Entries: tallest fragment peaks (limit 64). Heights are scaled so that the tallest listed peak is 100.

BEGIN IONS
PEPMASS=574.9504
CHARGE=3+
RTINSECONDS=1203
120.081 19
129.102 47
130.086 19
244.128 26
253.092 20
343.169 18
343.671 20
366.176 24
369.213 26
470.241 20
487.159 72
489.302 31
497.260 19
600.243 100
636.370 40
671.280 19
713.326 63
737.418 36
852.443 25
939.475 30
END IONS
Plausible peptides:
1) AM[Dioxidation]HDIIASDTFDKVK [fairly confident, 85%]
Calculated mass: 1721.8294 Da | Precursor error: -0.0 ppm | Intensity explained: 89%
Labelled peaks: 120.081 -> imm(F) | 129.102 -> y1-H2O | 130.086 -> y1-NH3 | 244.128 -> int DK | 253.092 -> int HD | 366.176 -> int HDI | 369.213 -> y6^2 | 470.241 -> y8^2 | 487.159 -> b4 | 489.302 -> y4 | 600.243 -> b5 | 636.370 -> y5 | 713.326 -> b6 | 737.418 -> y6 | 852.443 -> y7 | 939.475 -> y8

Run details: organism=Escherichia coli. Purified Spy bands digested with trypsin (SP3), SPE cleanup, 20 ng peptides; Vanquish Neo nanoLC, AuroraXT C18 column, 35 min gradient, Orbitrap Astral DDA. The sample was digested using trypsin. Mass spectrometer: Orbitrap Astral.